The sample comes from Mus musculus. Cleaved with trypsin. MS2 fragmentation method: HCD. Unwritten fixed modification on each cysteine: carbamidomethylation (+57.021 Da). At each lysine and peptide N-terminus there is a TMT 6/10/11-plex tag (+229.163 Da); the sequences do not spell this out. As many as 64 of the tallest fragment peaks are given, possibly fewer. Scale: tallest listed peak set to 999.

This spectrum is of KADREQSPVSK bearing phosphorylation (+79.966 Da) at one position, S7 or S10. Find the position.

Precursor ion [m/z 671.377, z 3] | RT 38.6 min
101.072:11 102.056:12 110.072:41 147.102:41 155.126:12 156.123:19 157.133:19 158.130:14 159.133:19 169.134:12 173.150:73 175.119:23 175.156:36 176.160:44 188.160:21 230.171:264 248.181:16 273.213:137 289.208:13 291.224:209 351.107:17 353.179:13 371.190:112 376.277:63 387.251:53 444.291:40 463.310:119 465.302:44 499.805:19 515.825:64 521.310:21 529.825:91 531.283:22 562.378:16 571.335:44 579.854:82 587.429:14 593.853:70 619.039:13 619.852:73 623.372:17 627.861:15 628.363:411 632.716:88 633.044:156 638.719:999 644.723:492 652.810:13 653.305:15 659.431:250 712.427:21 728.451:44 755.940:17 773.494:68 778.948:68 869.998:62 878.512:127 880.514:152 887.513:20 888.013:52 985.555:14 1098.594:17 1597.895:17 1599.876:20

A modification at S7 accounts for y2 at 463.310, y3 at 562.378 and y4 at 659.431, whereas one at S10 does not. The location is S7: KADREQS(ph)PVSK.

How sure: firm, 99%
Assigned peaks:
101.07 → Q immonium
102.06 → E immonium
230.17 → tag ion
376.28 → y1
387.25 → b3(2+)
463.31 → y2
465.30 → b4(2+)
521.31 → b5-NH3(2+)
529.83 → b5(2+)
562.38 → y3
571.34 → y8-H3PO4(2+)
587.43 → b1
593.85 → b6(2+)
628.36 → b7-H3PO4(2+)
638.72 → p-H3PO4(3+)
659.43 → y4
728.45 → y5-H3PO4
773.49 → b3
985.56 → y7-H3PO4